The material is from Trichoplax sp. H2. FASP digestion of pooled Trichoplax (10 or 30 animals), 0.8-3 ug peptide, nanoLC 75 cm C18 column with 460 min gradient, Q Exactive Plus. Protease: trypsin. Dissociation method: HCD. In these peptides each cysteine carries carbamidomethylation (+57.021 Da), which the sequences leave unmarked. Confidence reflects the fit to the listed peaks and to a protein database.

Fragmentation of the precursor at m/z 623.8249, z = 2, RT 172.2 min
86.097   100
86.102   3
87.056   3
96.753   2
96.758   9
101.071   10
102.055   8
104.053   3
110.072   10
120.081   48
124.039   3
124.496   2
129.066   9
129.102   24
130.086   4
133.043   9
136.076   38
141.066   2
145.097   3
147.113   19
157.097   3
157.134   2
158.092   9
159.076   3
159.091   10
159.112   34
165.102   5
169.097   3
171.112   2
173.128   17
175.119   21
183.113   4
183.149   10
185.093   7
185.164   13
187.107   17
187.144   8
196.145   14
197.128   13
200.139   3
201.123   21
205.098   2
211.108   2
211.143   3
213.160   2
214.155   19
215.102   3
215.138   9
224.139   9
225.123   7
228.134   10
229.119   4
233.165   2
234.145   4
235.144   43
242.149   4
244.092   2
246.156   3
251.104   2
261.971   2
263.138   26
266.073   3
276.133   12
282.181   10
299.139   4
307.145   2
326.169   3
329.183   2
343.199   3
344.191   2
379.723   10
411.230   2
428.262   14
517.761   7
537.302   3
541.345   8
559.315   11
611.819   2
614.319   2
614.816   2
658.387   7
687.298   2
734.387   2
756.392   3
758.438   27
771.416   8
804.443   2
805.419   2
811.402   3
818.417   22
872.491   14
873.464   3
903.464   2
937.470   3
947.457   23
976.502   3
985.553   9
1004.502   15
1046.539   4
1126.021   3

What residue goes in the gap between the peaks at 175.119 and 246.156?
The residue mass of alanine (A) is 71.037, which matches the gap of 71.037.

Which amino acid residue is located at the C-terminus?
Residue: arginine (R).

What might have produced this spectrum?
LSVECVELAAR [very high, 99%]

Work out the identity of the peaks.
86.10 -> imm(L/I), 947.46 -> y8, 818.42 -> y7, 175.12 -> y1, 201.12 -> b2, 173.13 -> a2, 559.32 -> y5, 282.18 -> b3-H2O, 158.09 -> y1-NH3, 133.04 -> imm(C(cam)), 102.06 -> imm(E), 658.39 -> y6, 183.11 -> b2-H2O, 1046.54 -> y9, 246.16 -> y2, 614.82 -> p-H2O^2

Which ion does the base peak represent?
The ion imm(L/I) gives the peak at m/z 86.097; it corresponds to the immonium ion of leucine or isoleucine.

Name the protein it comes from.
Epidermal growth factor receptor substrate 15-like 1 (TRIADDRAFT_58856, B3S3V2, Trichoplax adhaerens), residues 367 to 377.

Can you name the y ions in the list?
y1, y2, y5, y6, y7, y8 and y9.

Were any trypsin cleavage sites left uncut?
Missed cleavages: none.